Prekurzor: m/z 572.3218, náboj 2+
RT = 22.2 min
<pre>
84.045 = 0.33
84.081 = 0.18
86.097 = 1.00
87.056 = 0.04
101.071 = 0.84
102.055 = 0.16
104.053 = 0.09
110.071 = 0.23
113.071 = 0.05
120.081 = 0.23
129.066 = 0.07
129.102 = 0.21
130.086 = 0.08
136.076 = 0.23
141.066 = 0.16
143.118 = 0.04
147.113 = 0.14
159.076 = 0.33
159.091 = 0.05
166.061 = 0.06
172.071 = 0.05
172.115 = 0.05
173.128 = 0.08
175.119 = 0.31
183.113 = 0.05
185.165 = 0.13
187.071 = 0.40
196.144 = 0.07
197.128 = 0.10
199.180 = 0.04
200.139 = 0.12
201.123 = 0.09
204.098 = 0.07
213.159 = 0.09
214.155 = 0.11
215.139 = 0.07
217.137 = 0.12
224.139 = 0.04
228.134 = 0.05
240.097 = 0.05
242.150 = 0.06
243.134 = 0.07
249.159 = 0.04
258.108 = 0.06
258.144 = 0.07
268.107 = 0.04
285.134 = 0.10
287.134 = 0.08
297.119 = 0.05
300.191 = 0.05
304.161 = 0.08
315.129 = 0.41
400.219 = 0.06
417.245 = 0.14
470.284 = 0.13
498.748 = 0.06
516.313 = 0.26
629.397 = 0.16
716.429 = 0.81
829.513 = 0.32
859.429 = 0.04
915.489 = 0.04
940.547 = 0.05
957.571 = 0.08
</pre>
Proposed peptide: GEQISIVIER (prob. 99%)
Mods: none
Molecular formula: C49H86N14O17
Calculated monoisotopic mass: 1142.6295 Da
Share of listed intensity explained: 70%
Cleavages seen: 8 of 9
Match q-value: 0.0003
Source protein: 1-deoxy-D-xylulose 5-phosphate reductoisomerase (dxr, B5Y8J4)
Species: Coprothermobacter proteolyticus
Measured neutral mass: 1142.629 Da
Peaks accounted for: 175.12 -> y1, 304.16 -> y2, 417.25 -> y3, 516.31 -> y4, 629.40 -> y5, 716.43 -> y6, 829.51 -> y7, 957.57 -> y8, 187.07 -> b2, 315.13 -> b3, 400.22 -> y3-NH3, 940.55 -> y8-NH3, 470.28 -> y8-H2O²⁺, 297.12 -> b3-H2O, 159.08 -> a2, 287.13 -> a3, 173.13 -> int(IS-CO), 183.11 -> int(IS-H2O), 185.17 -> int(IV-CO), 201.12 -> int(IS), 213.16 -> int(IV), 214.16 -> int(QI-CO), 215.14 -> int(IE-CO), 240.10 -> int(EQ-H2O), 242.15 -> int(QI), 243.13 -> int(IE), 258.11 -> int(EQ), 300.19 -> int(SIV), 84.05 -> imm(E-H2O), 86.10 -> imm(L/I), 101.07 -> imm(Q), 102.06 -> imm(E)

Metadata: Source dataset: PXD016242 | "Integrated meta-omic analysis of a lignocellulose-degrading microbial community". Sample details: organism: SEM1b microbial consortium (Ruminiclostridium thermocellum, Coprothermobacter proteolyticus, Methanothermobacter thermautotrophicus and others); material: cells from culture; medium: spruce cellulose medium; time: 13 h. The proteins were cleaved with trypsin. Recorded with HCD fragmentation (instrument: Q Exactive).